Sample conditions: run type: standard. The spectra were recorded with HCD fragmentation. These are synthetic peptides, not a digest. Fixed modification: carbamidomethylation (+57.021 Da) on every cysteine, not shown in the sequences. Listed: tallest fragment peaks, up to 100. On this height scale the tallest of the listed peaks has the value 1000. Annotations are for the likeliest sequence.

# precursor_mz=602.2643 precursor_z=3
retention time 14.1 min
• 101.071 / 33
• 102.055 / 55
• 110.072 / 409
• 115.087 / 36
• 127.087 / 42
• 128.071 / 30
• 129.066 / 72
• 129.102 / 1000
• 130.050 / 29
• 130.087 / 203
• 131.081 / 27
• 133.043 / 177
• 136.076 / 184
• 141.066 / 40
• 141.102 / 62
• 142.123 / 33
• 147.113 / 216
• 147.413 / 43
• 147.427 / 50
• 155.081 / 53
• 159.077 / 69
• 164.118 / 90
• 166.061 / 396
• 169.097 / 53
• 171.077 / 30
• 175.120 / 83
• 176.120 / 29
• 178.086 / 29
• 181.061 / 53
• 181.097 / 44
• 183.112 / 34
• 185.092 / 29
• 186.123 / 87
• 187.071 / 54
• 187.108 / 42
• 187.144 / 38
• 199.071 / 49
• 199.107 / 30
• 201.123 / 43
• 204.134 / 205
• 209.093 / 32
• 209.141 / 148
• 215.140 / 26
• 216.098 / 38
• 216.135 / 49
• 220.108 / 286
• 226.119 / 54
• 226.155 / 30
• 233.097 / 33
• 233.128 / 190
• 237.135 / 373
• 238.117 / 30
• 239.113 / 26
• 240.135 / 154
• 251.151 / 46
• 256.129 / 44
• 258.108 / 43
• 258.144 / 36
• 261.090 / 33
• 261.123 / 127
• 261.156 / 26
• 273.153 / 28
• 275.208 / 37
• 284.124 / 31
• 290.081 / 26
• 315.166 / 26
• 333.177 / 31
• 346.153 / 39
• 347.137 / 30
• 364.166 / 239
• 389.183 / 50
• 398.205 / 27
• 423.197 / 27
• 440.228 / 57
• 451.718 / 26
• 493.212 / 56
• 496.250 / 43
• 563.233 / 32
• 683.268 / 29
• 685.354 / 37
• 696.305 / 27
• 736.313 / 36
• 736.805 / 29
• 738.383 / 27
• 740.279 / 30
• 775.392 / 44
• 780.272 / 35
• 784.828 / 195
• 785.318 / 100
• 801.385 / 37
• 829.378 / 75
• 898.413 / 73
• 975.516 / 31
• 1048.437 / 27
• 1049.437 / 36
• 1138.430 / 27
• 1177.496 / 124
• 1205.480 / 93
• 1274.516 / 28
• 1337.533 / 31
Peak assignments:
147.113 y1 +K
204.134 y2 +G
364.166 y3 +C
493.212 y4 +E
740.279 y6 +CS
736.313 y12^2+
784.828 y13^2+ +P
237.135 b2 +VH
129.102 y1-H2O
130.087 y1-NH3
186.123 y2-H2O
187.108 y2-NH3
346.153 y3-H2O
347.137 y3-NH3
209.141 a2
284.124 internal-PGE
440.228 internal-PGER
102.055 E immonium
110.072 H immonium
133.043 C(cam) immonium
136.076 Y immonium
Peptide: VHPGERPYECSECGK - 99%
Elemental formula: C74H113N23O26S2 | Matched intensity: 47% | Bond coverage: 7 of 14 | Stretches of unproven order: V1-H2, G4-E9, C10-S11